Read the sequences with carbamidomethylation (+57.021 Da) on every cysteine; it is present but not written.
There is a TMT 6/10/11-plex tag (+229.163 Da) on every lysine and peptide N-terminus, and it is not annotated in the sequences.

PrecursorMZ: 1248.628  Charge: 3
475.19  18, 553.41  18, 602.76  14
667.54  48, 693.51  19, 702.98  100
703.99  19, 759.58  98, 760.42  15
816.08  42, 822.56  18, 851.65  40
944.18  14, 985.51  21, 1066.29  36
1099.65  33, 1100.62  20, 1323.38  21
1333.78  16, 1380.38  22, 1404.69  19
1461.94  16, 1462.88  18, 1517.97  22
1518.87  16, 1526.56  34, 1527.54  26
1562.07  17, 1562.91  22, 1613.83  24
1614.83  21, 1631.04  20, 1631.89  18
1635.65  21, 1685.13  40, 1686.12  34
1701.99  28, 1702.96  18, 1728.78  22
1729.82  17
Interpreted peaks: y2 = 475.19, b5(2+) = 553.41, b6(2+) = 602.76, b7(2+) = 667.54, y4 = 693.51, b8(2+) = 702.98, b9(2+) = 759.58, b10(2+) = 816.08, y5 = 822.56, b11(2+) = 851.65, b13(2+) = 944.18, y6 = 985.51, b15(2+) = 1066.29, y7 = 1099.65, y7 iso1 = 1100.62, b20(2+) = 1323.38, b7 = 1333.78, b21(2+) = 1380.38, b8 = 1404.69, b22(2+) = 1461.94, b23(2+) or y11 = 1526.56, b24(2+) = 1562.07, y12 = 1613.83, y12 iso1 = 1614.83, b10 = 1631.04, b10 iso1 = 1631.89, b25(2+) = 1635.65, b26(2+) = 1685.13, b11 = 1701.99, b11 iso1 = 1702.96, y13 = 1728.78, y13 iso1 = 1729.82
Ranked matches:
1. MKEEEVEALLAGQEDSN(-nh3)GCINYEAFVK (65%)
2. something else (35%)
Measured neutral mass: 3742.862 Da

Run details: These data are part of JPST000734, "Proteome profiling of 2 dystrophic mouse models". The sample material stems from Mus musculus. Experimental condition: strain: C57BL/6 background; material: tibialis anterior muscle; health: mixed: healthy and Duchenne muscular dystrophy models; time: 80 weeks of age; multiplexed genotypes: wild type, mdx, mdx52 (3 mice each). The digesting enzyme was trypsin. Instrument: Q Exactive; fragmentation: CID. Expect fragment mass errors of up to 0.5 m/z.